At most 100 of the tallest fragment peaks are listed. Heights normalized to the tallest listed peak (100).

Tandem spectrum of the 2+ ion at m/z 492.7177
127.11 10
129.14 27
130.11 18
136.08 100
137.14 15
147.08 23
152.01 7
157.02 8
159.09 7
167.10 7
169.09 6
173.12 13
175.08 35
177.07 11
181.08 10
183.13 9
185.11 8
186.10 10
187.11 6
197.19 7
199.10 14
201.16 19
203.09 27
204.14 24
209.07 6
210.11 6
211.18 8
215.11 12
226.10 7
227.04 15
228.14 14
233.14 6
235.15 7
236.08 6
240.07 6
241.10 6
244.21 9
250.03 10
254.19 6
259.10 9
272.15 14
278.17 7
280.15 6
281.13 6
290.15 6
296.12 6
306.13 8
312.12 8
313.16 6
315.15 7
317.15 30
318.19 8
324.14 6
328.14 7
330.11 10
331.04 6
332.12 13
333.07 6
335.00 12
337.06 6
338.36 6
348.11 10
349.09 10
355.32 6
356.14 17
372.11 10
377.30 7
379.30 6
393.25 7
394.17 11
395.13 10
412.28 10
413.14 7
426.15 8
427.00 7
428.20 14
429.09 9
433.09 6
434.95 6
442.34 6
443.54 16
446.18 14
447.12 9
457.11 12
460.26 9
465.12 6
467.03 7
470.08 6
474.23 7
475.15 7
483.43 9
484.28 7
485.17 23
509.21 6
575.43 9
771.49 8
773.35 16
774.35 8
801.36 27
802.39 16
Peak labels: y_1 +K = 147.08, y_3 +LG = 317.15, y_4 +E = 446.18, y_5 +E = 575.43, b_2 +IS[+79.9663] = 281.13, y_1-H2O = 129.14, y_2-H2O = 186.10, y_7-H3PO4 = 773.35, b_2-H3PO4 = 183.13, b_3-H3PO4 = 312.12, y_7-H3PO4 13C = 774.35
Hits:
#1 IS[+79.9663]EEELGK | 99%
Modified residues: phosphorylation on S2; Elemental formula: C38H66N9O19P; Theoretical neutral mass: 983.4213 Da; Mass error: -0.4 ppm; Source protein: Ankyrin repeat and sterile alpha motif domain-containing protein 1B (Anks1b, Q8BIZ1); Species: Mus musculus; Measured neutral mass: 983.421 Da

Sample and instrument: Species of origin: Mus musculus. The mass spectrometer was Orbitrap Fusion Lumos. The fragment scans are low resolution (about ±0.5 m/z).